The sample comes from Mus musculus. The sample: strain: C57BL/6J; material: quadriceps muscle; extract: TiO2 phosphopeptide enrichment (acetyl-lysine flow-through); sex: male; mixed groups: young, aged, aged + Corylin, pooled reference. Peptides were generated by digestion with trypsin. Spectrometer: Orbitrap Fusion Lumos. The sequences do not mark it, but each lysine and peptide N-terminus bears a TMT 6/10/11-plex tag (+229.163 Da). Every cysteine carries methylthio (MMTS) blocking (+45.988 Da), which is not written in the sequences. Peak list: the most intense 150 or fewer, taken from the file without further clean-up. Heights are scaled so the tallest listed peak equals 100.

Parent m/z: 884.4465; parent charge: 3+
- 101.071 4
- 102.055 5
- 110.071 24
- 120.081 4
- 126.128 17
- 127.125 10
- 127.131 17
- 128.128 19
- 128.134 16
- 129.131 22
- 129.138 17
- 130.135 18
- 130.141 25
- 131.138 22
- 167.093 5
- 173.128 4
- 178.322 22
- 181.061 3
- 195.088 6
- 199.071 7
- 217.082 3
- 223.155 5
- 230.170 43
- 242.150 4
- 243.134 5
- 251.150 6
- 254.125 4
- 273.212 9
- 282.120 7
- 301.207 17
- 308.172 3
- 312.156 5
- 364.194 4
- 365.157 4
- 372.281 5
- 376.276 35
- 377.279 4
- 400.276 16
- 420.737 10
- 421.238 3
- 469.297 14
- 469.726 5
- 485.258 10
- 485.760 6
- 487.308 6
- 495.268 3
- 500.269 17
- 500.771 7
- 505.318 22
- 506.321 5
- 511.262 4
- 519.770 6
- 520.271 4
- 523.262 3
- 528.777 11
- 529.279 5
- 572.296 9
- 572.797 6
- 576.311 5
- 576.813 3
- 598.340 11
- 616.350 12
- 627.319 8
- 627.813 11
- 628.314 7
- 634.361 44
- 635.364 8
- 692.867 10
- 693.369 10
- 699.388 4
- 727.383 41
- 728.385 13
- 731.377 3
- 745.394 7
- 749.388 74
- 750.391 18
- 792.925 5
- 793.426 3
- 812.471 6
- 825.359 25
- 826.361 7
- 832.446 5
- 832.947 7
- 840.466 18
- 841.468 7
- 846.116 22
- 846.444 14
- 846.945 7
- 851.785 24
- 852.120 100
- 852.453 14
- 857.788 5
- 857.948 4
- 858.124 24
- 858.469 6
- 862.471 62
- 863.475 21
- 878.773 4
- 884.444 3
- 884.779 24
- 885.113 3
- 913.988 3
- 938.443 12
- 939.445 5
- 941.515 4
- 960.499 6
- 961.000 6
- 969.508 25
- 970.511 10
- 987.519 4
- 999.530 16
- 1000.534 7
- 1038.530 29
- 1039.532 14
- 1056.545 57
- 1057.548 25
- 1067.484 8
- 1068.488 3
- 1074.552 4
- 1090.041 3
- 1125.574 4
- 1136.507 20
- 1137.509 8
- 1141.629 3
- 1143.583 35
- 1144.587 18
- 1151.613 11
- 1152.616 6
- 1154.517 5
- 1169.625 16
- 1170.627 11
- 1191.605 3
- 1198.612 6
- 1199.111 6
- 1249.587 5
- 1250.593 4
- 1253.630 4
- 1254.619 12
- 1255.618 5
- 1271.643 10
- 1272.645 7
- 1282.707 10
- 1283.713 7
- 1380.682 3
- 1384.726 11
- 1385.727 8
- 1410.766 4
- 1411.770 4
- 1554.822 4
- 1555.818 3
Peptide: AVS[Phospho]EEIESILQSGHLDEEK
Reliability: almost certain, 99%
Modified residues: phosphorylation on S3
Elemental formula: C105[13C]8H186N25[15N]2O43P
Explained intensity: 75%
Cleavages seen: 16 of 18
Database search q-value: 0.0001
Protein match: Secernin-3 (Scrn3, Q3TMH2)
Organism: Mus musculus
Neutral mass: 2650.318 Da
Matched peaks: immonium Q 101.07 | immonium E 102.06 | immonium H 110.07 | reporter 126.13 | reporter 127.13 | reporter 127.13 | reporter 128.13 | reporter 128.13 | reporter 129.13 | reporter 129.14 | reporter 130.14 | reporter 130.14 | reporter 131.14 | GH-CO internal 167.09 | GH internal 195.09 | ES-H2O internal 199.07 | ES internal 217.08 | HL-CO internal 223.16 | intact tag 230.17 | LQ internal 242.15 | EI internal 243.13 | HL internal 251.15 | a1+ 273.21 | SGH internal 282.12 | b1+ 301.21 | GHL internal 308.17 | a2+ 372.28 | y1+ 376.28 | y1+ isotope 377.28 | b2+ 400.28 | b3-H3PO4+ 469.30 | y2-H2O+ 487.31 | y6++ 500.27 | y6++ isotope 500.77 | y2+ 505.32 | y2+ isotope 506.32 | y7-H2O++ 519.77 | y7-H2O++ isotope 520.27 | y7++ 528.78 | y7++ isotope 529.28 | y8++ 572.30 | y8++ isotope 572.80 | b4-H3PO4+ 598.34 | y3-H2O+ 616.35 | y9-H2O++ 627.32 | y9-NH3++ 627.81 | y9-NH3++ isotope 628.31 | y3+ 634.36 | y3+ isotope 635.36 | y10++ 692.87 | y10++ isotope 693.37 | b5-H3PO4+ 727.38 | b5-H3PO4+ isotope 728.39 | y4-H2O+ 731.38 | y4+ 749.39 | y4+ isotope 750.39 | y12++ 792.93 | y12++ isotope 793.43 | b5+ 825.36 | b5+ isotope 826.36 | b6-H3PO4+ 840.47 | b6-H3PO4+ isotope 841.47 | precursor-H3PO4+++ 851.79 | y5+ 862.47 | y5+ isotope 863.48 | precursor-NH3+++ 878.77 | precursor+++ 884.44 | y14++ 913.99 | b6+ 938.44 | b6+ isotope 939.45 | b16-H3PO4++ 960.50 | b16-H3PO4++ isotope 961.00 | b7-H3PO4+ 969.51 | b7-H3PO4+ isotope 970.51 | y6+ 999.53 | y6+ isotope 1000.53 | y7+ 1056.55 | y7+ isotope 1057.55 | b7+ 1067.48 | b7+ isotope 1068.49 | y8-H2O+ 1125.57 | b8-H2O+ 1136.51 | b8-H2O+ isotope 1137.51 | y8+ 1143.58 | y8+ isotope 1144.59 | b8+ 1154.52 | b9-H3PO4+ 1169.63 | b9-H3PO4+ isotope 1170.63 | b9-H2O+ 1249.59 | b9-H2O+ isotope 1250.59 | y9-H2O+ 1253.63 | y9-NH3+ 1254.62 | y9-NH3+ isotope 1255.62 | y9+ 1271.64 | y9+ isotope 1272.65 | b10-H3PO4+ 1282.71 | b10-H3PO4+ isotope 1283.71 | b10+ 1380.68 | y10+ 1384.73 | y10+ isotope 1385.73 | b11-H3PO4+ 1410.77 | b11-H3PO4+ isotope 1411.77 | b13-H3PO4+ 1554.82 | b13-H3PO4+ isotope 1555.82